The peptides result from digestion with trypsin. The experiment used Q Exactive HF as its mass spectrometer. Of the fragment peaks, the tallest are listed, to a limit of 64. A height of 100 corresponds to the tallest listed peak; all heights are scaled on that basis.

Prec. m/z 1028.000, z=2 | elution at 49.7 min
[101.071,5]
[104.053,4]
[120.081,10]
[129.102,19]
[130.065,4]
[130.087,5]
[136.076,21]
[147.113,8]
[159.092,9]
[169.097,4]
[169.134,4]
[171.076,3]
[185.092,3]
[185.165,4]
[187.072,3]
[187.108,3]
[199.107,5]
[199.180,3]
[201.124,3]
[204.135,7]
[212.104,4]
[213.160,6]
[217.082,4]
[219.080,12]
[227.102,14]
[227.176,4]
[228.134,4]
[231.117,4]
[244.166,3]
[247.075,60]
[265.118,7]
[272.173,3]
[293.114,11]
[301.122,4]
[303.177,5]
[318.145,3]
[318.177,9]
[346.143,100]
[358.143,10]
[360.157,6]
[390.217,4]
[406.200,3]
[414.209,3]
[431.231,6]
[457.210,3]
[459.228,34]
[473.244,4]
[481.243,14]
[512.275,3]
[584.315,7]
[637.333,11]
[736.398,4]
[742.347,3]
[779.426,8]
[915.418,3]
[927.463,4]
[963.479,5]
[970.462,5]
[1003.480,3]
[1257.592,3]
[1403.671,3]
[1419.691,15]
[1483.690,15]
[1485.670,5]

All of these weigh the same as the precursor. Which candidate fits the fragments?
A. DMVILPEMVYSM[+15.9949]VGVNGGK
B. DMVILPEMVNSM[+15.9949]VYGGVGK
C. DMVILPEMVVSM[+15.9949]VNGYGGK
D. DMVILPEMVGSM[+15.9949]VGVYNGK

Select D (DMVILPEMVGSM[+15.9949]VGVYNGK).

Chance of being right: 0.85
Also possible: DMVILPEM[+15.9949]VGSMVGVYNGK [0.15]
Peaks accounted for under the best match: 104.053: Imm-M; 129.102: y1-H2O; 130.087: y1-NH3; 136.076: Imm-Y; 147.113: y1; 185.165: int(VI-CO); 187.108: y2-NH3; 199.107: int(PE-CO); 199.180: int(IL-CO); 204.135: y2; 213.160: int(VI); 219.080: a2; 227.102: int(PE); 227.176: int(IL); 231.117: int(MV); 247.075: b2; 318.145: a3; 318.177: y3; 346.143: b3; 358.143: int(PEM); 360.157: int(EMV); 431.231: a4; 457.210: int(PEMV); 459.228: b4; 481.243: y4; 637.333: y6; 736.398: y7; 742.347: y14 2+; 970.462: y9; 1257.592: y12; 1419.691: y14-CH4SO; 1483.690: y14